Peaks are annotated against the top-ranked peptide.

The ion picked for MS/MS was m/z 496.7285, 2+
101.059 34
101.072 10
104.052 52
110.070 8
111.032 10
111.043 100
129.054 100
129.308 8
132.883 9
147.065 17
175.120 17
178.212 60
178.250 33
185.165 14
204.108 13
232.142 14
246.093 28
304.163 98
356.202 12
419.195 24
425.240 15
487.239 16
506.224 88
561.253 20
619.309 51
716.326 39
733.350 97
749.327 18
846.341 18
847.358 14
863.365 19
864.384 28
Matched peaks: 304.163 -> y2+; 733.350 -> y6+; 506.224 -> y4+; 104.052 -> imm. M; 619.309 -> y5+; 716.326 -> y6-NH3+; 246.093 -> internal MN; 864.384 -> y7+; 419.195 -> y3+; 175.120 -> y1+; 487.239 -> b5+; 847.358 -> y7-NH3+; 101.072 -> a2+
Best match: GAMNLSDER - 99%
Molecular formula: C38H65N13O16S | Monoisotopic mass: 991.4393 Da | Precursor error: +3.2 ppm | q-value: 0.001 | From protein: Heme oxygenase (pbsA, M9PR65) | Observed mass: 991.442 Da | Residues the ladder does not order: G1-A2

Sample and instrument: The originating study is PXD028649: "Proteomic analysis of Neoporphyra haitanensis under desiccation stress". Origin (species): Pyropia haitanensis. The sample: material: thalli; treatment: hydrated (control). enzyme=trypsin. Instrument: Orbitrap Fusion Lumos, HCD.